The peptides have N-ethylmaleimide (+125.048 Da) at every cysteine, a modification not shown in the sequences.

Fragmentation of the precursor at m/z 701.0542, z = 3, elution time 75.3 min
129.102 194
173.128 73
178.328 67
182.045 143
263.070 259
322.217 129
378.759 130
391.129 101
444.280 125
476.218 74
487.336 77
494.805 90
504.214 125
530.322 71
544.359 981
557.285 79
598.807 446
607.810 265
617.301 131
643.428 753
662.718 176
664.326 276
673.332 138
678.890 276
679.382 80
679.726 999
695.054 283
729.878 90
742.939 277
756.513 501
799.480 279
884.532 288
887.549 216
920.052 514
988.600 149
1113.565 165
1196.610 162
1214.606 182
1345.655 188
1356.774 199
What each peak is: y_4 487.336 | y_5 544.359 | y_6 643.428 | y_6++ 322.217 | y_7 756.513 | y_7++ 378.759 | y_8 887.549 | y_8++ 444.280 | y_9 988.600 | y_9++ 494.805 | y_10++ 530.322 | y_13 1356.774 | y_13++ 678.890 | y_14++ 742.939 | y_15++ 799.480 | y_17++ 884.532 | y_18++ 920.052 | y_19+++ 662.718 | b_2 263.070 | b_4 391.129 | b_5 504.214 | b_6 617.301 | b_11 1113.565 | b_11++ 557.285 | b_12 1214.606 | b_12++ 607.810 | b_13 1345.655 | b_13++ 673.332 | b_14++ 729.878 | y_1-H2O 129.102 | b_12-H2O 1196.610 | b_12-H2O++ 598.807 | b_13-H2O++ 664.326 | a_5 476.218 | parent-CH4SO+++ 679.726 | parent-H2O+++ 695.054
Peptide call: DM(ox)AGLLKPEAATMLVGALRK (firm, 99%)
Mods: oxidation on M2 | Precursor error: -1.3 ppm | Explained intensity: 96% | Cleavages seen: 14 of 19 | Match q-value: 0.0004 | Measured neutral mass: 2100.141 Da | Stretches of unproven order: P8-A10, A17-K20

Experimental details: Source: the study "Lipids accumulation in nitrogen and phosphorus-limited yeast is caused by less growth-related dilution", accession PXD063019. Organisms in this study: Yarrowia lipolytica and Rhodotorula toruloides. Sample details: strain: IFO0880; material: cells; method: label-free data-dependent acquisition, Orbitrap Fusion Lumos. Digestion of the proteins employed trypsin. Fragmentation used: HCD.